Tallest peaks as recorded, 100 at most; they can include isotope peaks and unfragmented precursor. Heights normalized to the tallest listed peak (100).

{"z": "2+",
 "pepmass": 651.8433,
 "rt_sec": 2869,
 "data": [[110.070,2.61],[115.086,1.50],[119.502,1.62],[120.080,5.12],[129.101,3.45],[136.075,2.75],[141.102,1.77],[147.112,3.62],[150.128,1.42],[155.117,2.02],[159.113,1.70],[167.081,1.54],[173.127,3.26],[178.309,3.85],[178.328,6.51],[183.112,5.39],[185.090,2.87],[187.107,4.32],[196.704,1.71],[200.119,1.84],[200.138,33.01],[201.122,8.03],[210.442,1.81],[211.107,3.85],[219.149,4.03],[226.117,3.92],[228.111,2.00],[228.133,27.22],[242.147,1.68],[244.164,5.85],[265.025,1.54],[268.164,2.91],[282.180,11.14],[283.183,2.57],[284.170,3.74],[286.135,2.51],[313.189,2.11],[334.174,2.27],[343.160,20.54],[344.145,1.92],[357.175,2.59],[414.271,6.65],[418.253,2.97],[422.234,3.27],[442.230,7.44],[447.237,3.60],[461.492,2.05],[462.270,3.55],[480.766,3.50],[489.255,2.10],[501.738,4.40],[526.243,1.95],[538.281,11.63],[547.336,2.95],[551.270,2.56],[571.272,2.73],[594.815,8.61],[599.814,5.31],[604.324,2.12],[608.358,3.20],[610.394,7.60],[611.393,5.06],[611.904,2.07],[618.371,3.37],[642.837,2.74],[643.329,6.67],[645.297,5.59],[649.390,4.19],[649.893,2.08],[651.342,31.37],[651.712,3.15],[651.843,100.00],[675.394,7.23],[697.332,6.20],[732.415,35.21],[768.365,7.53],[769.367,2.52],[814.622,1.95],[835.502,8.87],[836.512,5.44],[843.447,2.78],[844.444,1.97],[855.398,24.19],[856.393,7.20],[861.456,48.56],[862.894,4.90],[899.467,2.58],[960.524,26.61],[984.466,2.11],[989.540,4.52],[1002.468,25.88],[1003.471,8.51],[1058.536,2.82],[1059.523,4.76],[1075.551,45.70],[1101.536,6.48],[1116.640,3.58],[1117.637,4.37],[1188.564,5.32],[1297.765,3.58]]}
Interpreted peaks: y1+ = 147.112, y2+ = 244.164, y4+ = 547.336, y5+ = 618.371, y6+ = 675.394, y7+ = 732.415, y8+ = 861.456, y9+ = 960.524, y9++ = 480.766, y10+ = 1075.551, y10++ = 538.281, y11++ = 594.815, b2+ = 228.133, b3+ = 343.160, b4+ = 442.230, b5+ = 571.272, b10+ = 1059.523, y1-H2O+ = 129.101, y8-H2O+ = 843.447, y10-NH3+ = 1058.536, b2-NH3+ = 211.107, a2+ = 200.138, prec-H2O++ = 642.837, prec-NH3++ = 643.329, prec++ = 651.843, int(DVE) = 344.145, imm(F) = 120.080, y8-H2O+ isotope = 844.444
First choice: NLDVEGGAFRPK 0.99
PTMs: none | Mass error: -0.6 ppm | Share of listed intensity explained: 56% | Bonds covered: 10 of 11 | Precursor neutral mass: 1301.672 Da | Cleavage: one end was not made by the enzyme

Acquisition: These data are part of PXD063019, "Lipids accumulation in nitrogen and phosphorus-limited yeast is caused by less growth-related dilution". The study covers Yarrowia lipolytica and Rhodotorula toruloides. Sample details: strain: IFO0880; material: cells; method: label-free data-dependent acquisition, Orbitrap Fusion Lumos. Protease used: trypsin. Fragmented using HCD.